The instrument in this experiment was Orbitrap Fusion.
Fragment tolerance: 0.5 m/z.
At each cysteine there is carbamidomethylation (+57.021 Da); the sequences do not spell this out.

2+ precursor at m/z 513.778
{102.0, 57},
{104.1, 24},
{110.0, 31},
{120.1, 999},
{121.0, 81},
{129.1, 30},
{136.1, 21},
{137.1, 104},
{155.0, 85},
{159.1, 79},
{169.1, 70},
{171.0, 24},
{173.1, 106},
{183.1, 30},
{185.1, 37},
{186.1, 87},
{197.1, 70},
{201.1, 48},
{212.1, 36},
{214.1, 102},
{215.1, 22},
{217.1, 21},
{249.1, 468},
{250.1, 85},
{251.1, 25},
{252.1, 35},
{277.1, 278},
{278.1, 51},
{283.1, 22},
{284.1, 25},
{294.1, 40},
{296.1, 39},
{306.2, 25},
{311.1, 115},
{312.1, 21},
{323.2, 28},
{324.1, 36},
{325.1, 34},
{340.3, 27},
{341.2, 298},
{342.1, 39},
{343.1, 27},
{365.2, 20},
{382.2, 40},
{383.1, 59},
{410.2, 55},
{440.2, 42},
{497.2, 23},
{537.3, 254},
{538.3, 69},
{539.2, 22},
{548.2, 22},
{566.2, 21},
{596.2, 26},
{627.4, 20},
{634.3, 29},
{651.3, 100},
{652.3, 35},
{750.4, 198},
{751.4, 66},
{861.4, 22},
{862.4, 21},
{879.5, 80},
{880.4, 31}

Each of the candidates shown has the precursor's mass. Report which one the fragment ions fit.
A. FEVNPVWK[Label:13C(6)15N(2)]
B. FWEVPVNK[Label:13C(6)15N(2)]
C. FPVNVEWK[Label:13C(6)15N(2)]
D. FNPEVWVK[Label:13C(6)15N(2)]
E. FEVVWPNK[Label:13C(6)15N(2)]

Option A. b and y ions with a match: 8 for A, 4 for B, 5 for C, 5 for D and 6 for E.

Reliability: 99%
Interpreted peaks:
| m/z | ion |
|---|---|
| 137.1 | y1-H2O |
| 155.0 | y1 |
| 159.1 | immonium W |
| 249.1 | a2 |
| 277.1 | b2 |
| 323.2 | y2-H2O |
| 324.1 | y2-NH3 |
| 341.2 | y2 |
| 440.2 | y3 |
| 537.3 | y4 |
| 538.3 | y4 M+1 |
| 634.3 | y5-NH3 |
| 651.3 | y5 |
| 652.3 | y5 M+1 |
| 750.4 | y6 |
| 751.4 | y6 M+1 |
| 861.4 | y7-H2O |
| 879.5 | y7 |
| 880.4 | y7 M+1 |